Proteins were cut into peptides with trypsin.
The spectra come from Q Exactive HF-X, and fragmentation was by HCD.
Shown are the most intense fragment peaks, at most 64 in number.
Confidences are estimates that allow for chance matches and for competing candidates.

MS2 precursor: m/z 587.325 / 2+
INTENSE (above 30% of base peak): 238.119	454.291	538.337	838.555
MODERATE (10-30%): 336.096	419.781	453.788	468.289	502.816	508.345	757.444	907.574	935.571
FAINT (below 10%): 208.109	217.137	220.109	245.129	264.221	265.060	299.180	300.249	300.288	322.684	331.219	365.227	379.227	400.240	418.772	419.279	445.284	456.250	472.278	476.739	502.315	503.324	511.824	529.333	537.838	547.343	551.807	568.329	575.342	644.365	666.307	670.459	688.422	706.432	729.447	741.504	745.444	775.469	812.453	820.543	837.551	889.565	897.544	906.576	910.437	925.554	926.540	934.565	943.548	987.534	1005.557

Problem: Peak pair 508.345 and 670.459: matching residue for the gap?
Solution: The distance between the peaks is 162.114, which fits the residue mass of arginine (R) with a heavy SILAC label, 162.121.

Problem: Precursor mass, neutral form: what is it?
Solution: Subtract 1.00728 from the m/z and multiply the result by 2: 1172.635 Da.

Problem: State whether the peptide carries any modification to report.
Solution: Yes, the following: phosphorylation on S3, a heavy SILAC label on R6 and a SILAC label on K10.

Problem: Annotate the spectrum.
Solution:
264.221	y2 +LK(+4)
508.345	y4 +PF
670.459	y5 +R(+6)
741.504	y6 +A
838.555	y7 +P
419.781	y7++
1005.557	y8 +S(ph)
551.807	y9++ +P
336.096	b3 +APS(ph)
666.307	b6 +PAR(+6)
910.437	b8 +PF
907.574	y8-H3PO4
987.534	y8-H2O
454.291	y8-H3PO4++
502.816	y9-H3PO4++
238.119	b3-H3PO4
568.329	b6-H3PO4
812.453	b8-H3PO4
538.337	precursor-H3PO4++
245.129	internal PF
265.060	internal PS(ph)
331.219	internal PAR(+6)
575.342	internal PAR(+6)PF
688.422	internal PAR(+6)PFL

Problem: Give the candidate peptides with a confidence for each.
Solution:
  APS(ph)PAR(+6)PFLK(+4) - 99%

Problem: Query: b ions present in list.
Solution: b3, b6 and b8.